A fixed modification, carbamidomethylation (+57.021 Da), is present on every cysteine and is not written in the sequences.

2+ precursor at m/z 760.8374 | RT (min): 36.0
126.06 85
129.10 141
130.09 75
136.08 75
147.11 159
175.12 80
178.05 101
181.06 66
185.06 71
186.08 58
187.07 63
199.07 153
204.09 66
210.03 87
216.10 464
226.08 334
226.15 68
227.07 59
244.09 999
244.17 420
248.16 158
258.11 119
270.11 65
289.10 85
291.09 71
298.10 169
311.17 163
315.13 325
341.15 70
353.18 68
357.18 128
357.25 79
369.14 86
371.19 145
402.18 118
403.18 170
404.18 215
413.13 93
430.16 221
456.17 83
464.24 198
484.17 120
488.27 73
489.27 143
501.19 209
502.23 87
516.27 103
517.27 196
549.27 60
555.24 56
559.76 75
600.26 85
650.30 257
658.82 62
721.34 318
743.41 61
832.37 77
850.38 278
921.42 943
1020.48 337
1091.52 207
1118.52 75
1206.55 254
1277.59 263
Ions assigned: y1 +K 147.11; y2 +T 248.16; y4 +SE 464.24; y6 +GE 650.30; y7 +A 721.34; y8 +E 850.38; y9 +A 921.42; y10 +V 1020.48; y11 +A 1091.52; y12 +D 1206.55; y13 +A 1277.59; b2 +NE 244.09; b3 +A 315.13; b4 +D 430.16; b5 +A 501.19; b6 +V 600.26; y1-18 129.10; y1-17 130.09; y8-18 832.37; y10-17^2+ 502.23; b2-18 226.08; b2-17 227.07; b3-17 298.10; b4-17 413.13; b5-17 484.17; a2 216.10; int AD 187.07; int ADA 258.11; int ADAV 357.18; int AVAE 371.19
Hits: {"NEADAVAEAGESETK": "99%"}
Share of listed intensity explained: 67%
Taxon: Porites lobata
Stretches of unproven order: N1-E2, G10-E11, S12-E13

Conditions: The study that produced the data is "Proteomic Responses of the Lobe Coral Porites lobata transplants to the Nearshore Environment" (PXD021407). The sample analysed here came from Porites lobata. Experimental condition: material: coral fragment; extract: host S9 post-mitochondrial protein fraction, tryptic digest. Digestion: trypsin. Acquired on Q Exactive with HCD.